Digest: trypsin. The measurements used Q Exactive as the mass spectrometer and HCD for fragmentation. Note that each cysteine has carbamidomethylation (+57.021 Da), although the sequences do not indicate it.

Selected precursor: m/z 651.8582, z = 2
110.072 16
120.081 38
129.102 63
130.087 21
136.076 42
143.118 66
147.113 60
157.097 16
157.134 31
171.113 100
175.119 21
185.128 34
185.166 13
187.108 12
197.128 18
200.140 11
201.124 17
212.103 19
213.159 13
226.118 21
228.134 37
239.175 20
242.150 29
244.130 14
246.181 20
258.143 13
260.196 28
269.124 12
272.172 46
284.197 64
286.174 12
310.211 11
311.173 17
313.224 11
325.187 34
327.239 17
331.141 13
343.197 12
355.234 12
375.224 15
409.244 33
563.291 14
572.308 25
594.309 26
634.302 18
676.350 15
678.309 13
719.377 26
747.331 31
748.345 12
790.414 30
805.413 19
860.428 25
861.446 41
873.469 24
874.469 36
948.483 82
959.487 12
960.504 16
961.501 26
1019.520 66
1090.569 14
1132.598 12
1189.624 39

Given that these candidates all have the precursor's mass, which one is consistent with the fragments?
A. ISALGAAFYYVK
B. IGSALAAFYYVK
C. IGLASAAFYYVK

Candidate C, IGLASAAFYYVK.

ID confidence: 99%
Interpreted peaks:
  147.11 y1
  246.18 y2
  409.24 y3
  572.31 y4
  719.38 y5
  790.41 y6
  861.45 y7
  948.48 y8
  1019.52 y9
  1132.60 y10
  1189.62 y11
  171.11 b2
  284.20 b3
  355.23 b4
  129.10 y1-H2O
  130.09 y1-NH3
  143.12 a2
  327.24 a4
  157.13 int(LA-CO)
  185.13 int(LA)
  242.15 int(GLA)
  343.20 int(LASA)
  120.08 F immonium
  136.08 Y immonium